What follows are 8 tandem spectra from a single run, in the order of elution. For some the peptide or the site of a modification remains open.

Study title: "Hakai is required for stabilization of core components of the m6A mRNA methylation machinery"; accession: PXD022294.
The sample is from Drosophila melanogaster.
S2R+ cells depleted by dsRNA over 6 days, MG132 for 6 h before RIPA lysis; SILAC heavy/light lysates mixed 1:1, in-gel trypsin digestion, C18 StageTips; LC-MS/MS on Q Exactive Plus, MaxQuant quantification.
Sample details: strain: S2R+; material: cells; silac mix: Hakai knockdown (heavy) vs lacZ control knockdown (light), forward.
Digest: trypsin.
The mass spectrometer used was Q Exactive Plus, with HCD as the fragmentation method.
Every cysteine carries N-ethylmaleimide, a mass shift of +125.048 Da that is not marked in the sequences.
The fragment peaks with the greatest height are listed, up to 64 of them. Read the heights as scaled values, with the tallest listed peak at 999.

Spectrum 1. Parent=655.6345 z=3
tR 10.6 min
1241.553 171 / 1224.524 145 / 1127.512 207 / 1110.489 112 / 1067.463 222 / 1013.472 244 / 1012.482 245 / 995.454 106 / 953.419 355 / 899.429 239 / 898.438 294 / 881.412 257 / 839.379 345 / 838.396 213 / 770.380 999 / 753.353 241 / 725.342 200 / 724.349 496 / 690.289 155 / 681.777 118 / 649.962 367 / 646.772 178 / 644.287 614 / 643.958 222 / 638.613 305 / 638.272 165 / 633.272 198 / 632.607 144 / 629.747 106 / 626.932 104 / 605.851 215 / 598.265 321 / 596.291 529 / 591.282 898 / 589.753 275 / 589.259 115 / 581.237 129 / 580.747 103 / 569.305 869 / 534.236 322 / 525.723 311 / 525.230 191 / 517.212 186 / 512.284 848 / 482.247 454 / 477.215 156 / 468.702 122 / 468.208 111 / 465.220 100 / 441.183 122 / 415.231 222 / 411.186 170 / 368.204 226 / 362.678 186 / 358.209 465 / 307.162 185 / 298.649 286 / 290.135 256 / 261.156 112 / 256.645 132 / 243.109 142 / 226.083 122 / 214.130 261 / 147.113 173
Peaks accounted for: {"y1 +K": 147.113, "y2 +N": 261.156, "y3 +P": 358.209, "y4 +G": 415.231, "y5 +P": 512.284, "y5(2+)": 256.645, "y6 +G": 569.305, "y8 +NS": 770.380, "y9 +Q": 898.438, "y10 +N": 1012.482, "y11 +N(+0.98)": 1127.512, "y12 +N": 1241.553, "b2 +RG": 214.130, "b4 +PG": 368.204, "b5 +N": 482.247, "b6 +N": 596.291, "b6(2+)": 298.649, "b7 +Q": 724.349, "b7(2+)": 362.678, "b8 +N": 838.396, "b9 +N(+0.98)": 953.419, "b9(2+)": 477.215, "b10 +N": 1067.463, "b10(2+)": 534.236, "b11(2+) +Q": 598.265, "y8-17": 753.353, "y9-17": 881.412, "y10-17": 995.454, "y11-17": 1110.489, "y12-17": 1224.524, "b5-17": 465.220, "b6-17(2+)": 290.135, "b8-17(2+)": 411.186, "b9-18(2+)": 468.208, "b9-17(2+)": 468.702, "b10-18(2+)": 525.230, "b10-17(2+)": 525.723, "b11-18(2+)": 589.259, "b11-17(2+)": 589.753, "b12-17(2+)": 646.772, "b13-17(2+)": 690.289, "precursor-17(3+)": 649.962, "int(NQ)": 243.109}
Peptide: RGPGNNQNN(+0.98)NQNSGPGPNK, probability 90%; RGPGNNQN(+0.98)NNQNSGPGPNK, probability 5%
Intensity explained: 71%

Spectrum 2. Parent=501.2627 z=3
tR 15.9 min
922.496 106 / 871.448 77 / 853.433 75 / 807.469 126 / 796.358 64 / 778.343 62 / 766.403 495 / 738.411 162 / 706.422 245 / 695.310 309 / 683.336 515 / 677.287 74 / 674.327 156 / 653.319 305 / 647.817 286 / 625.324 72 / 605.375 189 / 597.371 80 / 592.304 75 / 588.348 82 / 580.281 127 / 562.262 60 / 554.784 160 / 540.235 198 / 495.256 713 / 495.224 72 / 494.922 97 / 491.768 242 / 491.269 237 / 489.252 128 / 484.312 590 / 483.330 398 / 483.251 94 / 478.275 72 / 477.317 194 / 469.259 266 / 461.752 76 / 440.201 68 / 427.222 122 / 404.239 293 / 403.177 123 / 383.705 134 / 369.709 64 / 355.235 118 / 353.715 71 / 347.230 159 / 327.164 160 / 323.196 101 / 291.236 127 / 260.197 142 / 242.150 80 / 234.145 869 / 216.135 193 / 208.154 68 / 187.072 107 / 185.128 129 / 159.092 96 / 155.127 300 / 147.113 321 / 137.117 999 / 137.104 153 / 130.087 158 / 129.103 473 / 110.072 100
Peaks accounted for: {"y1 +K(+8.01)": 155.127, "y2 +K(+8.01)": 291.236, "y3 +W": 477.317, "y4 +Q": 605.375, "y5 +T": 706.422, "y5(2+)": 353.715, "y6 +T": 807.469, "y6(2+)": 404.239, "y7 +D": 922.496, "y7(2+)": 461.752, "y9(2+) +GE": 554.784, "y11(2+) +GE": 647.817, "y12(2+) +A": 683.336, "b2 +K(+8.01)A": 208.154, "b6": 580.281, "b7 +D": 695.310, "b8 +T": 796.358, "b12(2+)": 674.327, "y1-18": 137.117, "y4-17": 588.348, "b8-18": 778.343, "b9-18(2+)": 440.201, "precursor-18(3+)": 495.256, "imm. W": 159.092}
Peptide: K(+8.01)AGEGEDTTQWK(+8.01)K(+8.01), probability 99%
Intensity explained: 42% | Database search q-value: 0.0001

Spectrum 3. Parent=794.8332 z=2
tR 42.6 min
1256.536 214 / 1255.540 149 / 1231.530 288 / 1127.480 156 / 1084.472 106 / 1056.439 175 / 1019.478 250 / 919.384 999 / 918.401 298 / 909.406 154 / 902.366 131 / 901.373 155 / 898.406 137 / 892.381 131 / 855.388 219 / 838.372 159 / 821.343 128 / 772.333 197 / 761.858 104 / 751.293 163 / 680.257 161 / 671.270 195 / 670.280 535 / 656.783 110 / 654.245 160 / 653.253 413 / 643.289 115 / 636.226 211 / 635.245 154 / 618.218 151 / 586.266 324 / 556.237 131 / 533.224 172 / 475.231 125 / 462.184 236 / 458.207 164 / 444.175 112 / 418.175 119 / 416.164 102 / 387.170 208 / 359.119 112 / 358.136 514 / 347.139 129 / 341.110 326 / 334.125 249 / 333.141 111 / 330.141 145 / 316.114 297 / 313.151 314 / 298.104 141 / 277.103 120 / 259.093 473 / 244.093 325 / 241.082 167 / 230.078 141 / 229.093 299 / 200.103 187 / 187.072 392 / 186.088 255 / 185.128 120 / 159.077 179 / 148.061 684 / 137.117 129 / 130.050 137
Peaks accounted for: {"y1 +E": 148.061, "y2 +Q(+0.98)": 277.103, "y3 +G": 334.125, "y4 +Q": 462.184, "y5 +A": 533.224, "y6 +M(+15.99)": 680.257, "y7 +A": 751.293, "y9 +PA": 919.384, "y12 +PTN": 1231.530, "b3 +GGN": 229.093, "b4 +E": 358.136, "b6 +PT": 556.237, "b7 +N": 670.280, "b9 +PA": 838.372, "b10 +A": 909.406, "b11 +M(+15.99)": 1056.439, "b12 +A": 1127.480, "b13 +Q": 1255.540, "y1-18": 130.050, "y2-18": 259.093, "y3-18": 316.114, "y4-18": 444.175, "y9-64": 855.388, "y9-18": 901.373, "y9-17": 902.366, "b4-17": 341.110, "b7-17": 653.253, "b9-17": 821.343, "b10-17": 892.381, "a4": 330.141, "int(GQ(+0.98)-28)": 159.077, "int(QG)": 186.088, "int(GQ(+0.98))": 187.072, "int(AQ)": 200.103, "int(NE)": 244.093, "int(PTN)": 313.151, "int(M(+15.99)AQ)": 347.139, "int(PAAM(+15.99))": 387.170, "int(AM(+15.99)AQ)": 418.175, "int(PAAM(+15.99)A)": 458.207, "int(PAAM(+15.99)AQ)": 586.266, "b13 M+1": 1256.536}
Peptide: GGNEPTNPAAM(+15.99)AQGQ(+0.98)E, probability 99%
Intensity explained: 76% | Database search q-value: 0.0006

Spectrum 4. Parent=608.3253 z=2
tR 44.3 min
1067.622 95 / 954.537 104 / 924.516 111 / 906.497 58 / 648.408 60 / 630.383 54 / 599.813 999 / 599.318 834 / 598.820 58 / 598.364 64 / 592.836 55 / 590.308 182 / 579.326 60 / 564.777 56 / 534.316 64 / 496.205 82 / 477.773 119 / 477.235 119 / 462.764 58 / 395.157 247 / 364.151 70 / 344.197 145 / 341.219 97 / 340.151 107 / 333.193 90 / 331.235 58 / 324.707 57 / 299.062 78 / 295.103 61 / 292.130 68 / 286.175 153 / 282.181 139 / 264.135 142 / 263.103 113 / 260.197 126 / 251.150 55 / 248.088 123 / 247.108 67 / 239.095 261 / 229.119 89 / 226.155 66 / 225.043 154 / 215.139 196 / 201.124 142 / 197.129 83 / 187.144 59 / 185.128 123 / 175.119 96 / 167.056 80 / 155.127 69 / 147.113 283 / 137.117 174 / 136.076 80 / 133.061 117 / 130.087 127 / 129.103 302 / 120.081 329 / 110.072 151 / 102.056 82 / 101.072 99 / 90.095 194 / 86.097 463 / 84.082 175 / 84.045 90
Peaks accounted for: -
Peptide: unassigned

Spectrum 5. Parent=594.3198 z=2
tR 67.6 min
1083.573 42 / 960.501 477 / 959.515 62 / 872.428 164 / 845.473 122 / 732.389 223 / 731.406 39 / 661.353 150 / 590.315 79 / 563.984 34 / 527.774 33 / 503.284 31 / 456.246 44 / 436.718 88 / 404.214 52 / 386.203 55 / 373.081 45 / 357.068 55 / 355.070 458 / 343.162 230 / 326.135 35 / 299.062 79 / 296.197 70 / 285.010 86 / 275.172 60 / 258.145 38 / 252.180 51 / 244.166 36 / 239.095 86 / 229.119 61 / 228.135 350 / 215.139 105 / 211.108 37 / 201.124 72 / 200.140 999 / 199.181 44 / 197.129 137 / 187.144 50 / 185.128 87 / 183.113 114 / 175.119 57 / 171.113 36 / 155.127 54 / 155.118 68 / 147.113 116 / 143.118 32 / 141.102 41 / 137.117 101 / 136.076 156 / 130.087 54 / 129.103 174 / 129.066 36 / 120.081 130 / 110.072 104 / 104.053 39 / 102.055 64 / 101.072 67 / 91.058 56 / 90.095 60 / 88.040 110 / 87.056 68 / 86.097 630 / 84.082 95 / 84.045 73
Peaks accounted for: {"y1 +K": 147.113, "y2 +Q": 275.172, "y3 +Q(+0.98)": 404.214, "y4 +V": 503.284, "y5 +S": 590.315, "y6 +A": 661.353, "y7 +A": 732.389, "y8 +L": 845.473, "y9 +D": 960.501, "b2 +NI": 228.135, "b3 +D": 343.162, "b4 +L": 456.246, "y1-18": 129.103, "y1-17": 130.087, "y2-17": 258.145, "y3-18": 386.203, "b2-17": 211.108, "b3-17": 326.135, "a1": 87.056, "a2": 200.140, "int(LA)": 185.128, "int(ID-28)": 201.124, "int(ID)": 229.119, "imm. Q-17": 84.045, "imm. K-17": 84.082, "imm. L/I": 86.097, "imm. D": 88.040, "imm. Q": 101.072}
Peptide: NIDLAASVQ(+0.98)QK, probability 95%
Intensity explained: 61% | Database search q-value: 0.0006

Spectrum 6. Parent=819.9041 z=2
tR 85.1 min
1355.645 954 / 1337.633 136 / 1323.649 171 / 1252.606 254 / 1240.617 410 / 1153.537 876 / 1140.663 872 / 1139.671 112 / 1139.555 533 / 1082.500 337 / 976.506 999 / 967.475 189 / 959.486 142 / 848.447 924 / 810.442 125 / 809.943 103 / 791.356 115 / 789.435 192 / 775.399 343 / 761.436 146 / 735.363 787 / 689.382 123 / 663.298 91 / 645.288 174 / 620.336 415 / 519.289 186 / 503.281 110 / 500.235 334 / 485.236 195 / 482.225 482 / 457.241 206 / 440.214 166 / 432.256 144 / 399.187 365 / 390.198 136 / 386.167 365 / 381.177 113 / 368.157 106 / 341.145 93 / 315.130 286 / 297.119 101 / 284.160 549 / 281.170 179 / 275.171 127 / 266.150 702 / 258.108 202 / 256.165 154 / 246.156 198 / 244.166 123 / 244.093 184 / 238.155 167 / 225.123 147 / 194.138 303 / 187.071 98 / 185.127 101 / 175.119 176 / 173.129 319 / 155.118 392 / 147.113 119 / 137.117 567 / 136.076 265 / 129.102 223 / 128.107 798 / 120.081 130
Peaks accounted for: {"y1 +R": 175.119, "y2 +A": 246.156, "y4 +SV": 432.256, "y5 +S": 519.289, "y6 +T": 620.336, "y7 +D": 735.363, "y8 +L": 848.447, "y9 +Q": 976.506, "y11 +TY": 1240.617, "y12 +D": 1355.645, "b2 +(+42.01)-LQ": 284.160, "b3 +D": 399.187, "b4 +T": 500.235, "b5 +Y": 663.298, "b6 +Q": 791.356, "y9-17": 959.486, "y12-18": 1337.633, "b2-18": 266.150, "b3-18": 381.177, "b4-18": 482.225, "b5-18": 645.288, "a1": 128.107, "a2": 256.165, "int(QD)": 244.093, "imm. Y": 136.076}
Peptide: (+42.01)-LQDTYQLDTSSVAR, probability 85%
Intensity explained: 51% | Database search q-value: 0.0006

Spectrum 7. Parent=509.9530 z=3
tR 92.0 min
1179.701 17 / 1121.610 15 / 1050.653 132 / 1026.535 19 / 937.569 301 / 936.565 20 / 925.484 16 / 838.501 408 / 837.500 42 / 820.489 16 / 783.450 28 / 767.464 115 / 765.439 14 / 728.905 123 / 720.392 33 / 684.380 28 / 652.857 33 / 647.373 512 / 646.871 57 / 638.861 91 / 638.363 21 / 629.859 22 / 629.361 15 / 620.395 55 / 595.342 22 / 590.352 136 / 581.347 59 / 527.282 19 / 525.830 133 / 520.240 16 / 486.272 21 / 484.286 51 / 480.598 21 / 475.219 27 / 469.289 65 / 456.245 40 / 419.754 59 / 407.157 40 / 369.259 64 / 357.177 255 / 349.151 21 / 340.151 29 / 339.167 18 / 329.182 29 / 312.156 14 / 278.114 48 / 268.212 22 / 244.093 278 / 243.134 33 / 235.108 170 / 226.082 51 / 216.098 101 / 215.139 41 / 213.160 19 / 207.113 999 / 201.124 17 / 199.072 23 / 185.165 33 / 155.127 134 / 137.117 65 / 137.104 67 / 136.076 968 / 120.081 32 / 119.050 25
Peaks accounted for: {"y1 +K(+8.01)": 155.127, "y2 +I": 268.212, "y3 +T": 369.259, "y4 +D": 484.286, "y5 +K(+8.01)": 620.395, "y6 +F": 767.464, "y7 +A": 838.501, "y7(2+)": 419.754, "y8 +V": 937.569, "y8(2+)": 469.289, "y9 +L": 1050.653, "y9(2+)": 525.830, "y10 +E": 1179.701, "y10(2+)": 590.352, "y11(2+) +N": 647.373, "y12(2+) +Y": 728.905, "y12(3+)": 486.272, "b2 +AY": 235.108, "b3 +N": 349.151, "y1-18": 137.117, "y7-18": 820.489, "y10-18(2+)": 581.347, "y11-18(2+)": 638.363, "y11-17(2+)": 638.861, "y12-17(2+)": 720.392, "a2": 207.113, "int(LV-28)": 185.165, "int(LV)": 213.160, "int(TI)": 215.139, "int(NE-28)": 216.098, "int(NE-18)": 226.082, "int(EL)": 243.134, "int(NE)": 244.093, "int(YN)": 278.114, "int(NEL-18)": 339.167, "int(NEL)": 357.177, "int(YNE)": 407.157, "int(NELV)": 456.245, "int(YNEL)": 520.240, "imm. F": 120.081, "imm. Y": 136.076}
Peptide: AYNELVAFK(+8.01)DTIK(+8.01), probability 99%
Intensity explained: 91% | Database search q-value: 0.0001

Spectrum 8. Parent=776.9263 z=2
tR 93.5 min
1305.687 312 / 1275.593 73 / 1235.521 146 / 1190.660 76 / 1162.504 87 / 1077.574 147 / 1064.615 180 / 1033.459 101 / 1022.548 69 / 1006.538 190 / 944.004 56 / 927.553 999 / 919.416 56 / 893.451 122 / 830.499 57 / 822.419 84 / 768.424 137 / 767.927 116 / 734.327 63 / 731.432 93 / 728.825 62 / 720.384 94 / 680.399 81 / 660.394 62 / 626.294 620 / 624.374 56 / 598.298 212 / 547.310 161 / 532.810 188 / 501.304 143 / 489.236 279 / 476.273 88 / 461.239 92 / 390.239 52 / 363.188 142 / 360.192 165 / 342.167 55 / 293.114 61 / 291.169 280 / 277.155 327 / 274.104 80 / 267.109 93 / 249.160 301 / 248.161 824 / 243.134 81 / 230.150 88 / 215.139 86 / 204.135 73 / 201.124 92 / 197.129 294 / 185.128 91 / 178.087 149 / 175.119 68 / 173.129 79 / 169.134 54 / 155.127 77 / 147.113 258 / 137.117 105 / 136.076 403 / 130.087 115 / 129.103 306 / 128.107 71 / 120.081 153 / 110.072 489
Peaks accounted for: {"y1 +K": 147.113, "y2 +T": 248.161, "y3 +D": 363.188, "y4 +L": 476.273, "y5 +A": 547.310, "y6 +I": 660.394, "y7 +A": 731.432, "y8 +V": 830.499, "y9 +P": 927.553, "y10 +H": 1064.615, "y10(2+)": 532.810, "b2 +(+26.02)-LG": 197.129, "b3 +Y": 360.192, "b4 +E": 489.236, "b5 +H": 626.294, "b7 +PV": 822.419, "b8 +A": 893.451, "b9 +I": 1006.538, "b10 +A": 1077.574, "b11 +L": 1190.660, "b12 +D": 1305.687, "y1-18": 129.103, "y1-17": 130.087, "y2-18": 230.150, "a2": 169.134, "a4": 461.239, "a5": 598.298, "int(AI)": 185.128, "int(EH)": 267.109, "int(YE)": 293.114, "imm. H": 110.072, "imm. Y": 136.076}
Peptide: (+26.02)-LGYEHPVAIALDTK, probability 70%